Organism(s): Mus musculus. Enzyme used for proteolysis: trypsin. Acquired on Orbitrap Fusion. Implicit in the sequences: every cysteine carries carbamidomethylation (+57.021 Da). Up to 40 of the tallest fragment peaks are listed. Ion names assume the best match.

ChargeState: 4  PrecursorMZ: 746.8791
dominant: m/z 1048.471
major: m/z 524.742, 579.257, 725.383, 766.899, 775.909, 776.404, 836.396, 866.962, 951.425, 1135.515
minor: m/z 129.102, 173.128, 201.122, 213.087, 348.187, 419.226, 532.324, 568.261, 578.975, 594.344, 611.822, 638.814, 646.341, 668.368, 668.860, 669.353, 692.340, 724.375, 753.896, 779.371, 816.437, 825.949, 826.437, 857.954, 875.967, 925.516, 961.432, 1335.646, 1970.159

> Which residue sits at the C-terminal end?
K, lysine.

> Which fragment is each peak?
* 129.102 = y1-H2O
* 173.128 = internal TV-CO
* 201.122 = internal TV
* 213.087 = internal PD
* 348.187 = y4
* 419.226 = y5
* 524.742 = y11^2
* 568.261 = y12^2
* 579.257 = y6
* 594.344 = b5
* 611.822 = b11^2
* 646.341 = b18^3
* 668.368 = b12^2
* 692.340 = y7
* 725.383 = b13^2
* 766.899 = b14-H2O^2
* 775.909 = b14^2
* 776.404 = b14^2 M+1
* 779.371 = y8
* 816.437 = b15-H2O^2
* 836.396 = y9
* 866.962 = b16-H2O^2
* 875.967 = b16^2
* 925.516 = b17^2
* 951.425 = y10
* 1048.471 = y11
* 1135.515 = y12
* 1335.646 = y14

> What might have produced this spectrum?
LKTNHIGHTGYLNTVTVSPDGSLCASGGK
How sure: confident
Also possible: nothing close

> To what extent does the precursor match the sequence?
The calculated m/z is 746.8778, so the error is +1.7 ppm.

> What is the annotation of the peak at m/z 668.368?
The m/z 668.368 peak is b12^2, meaning the first 12 residues (LKTNHIGHTGYL), charge 2+.

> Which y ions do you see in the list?
y4, y5, y6, y7, y8, y9, y10, y11, y12 and y14.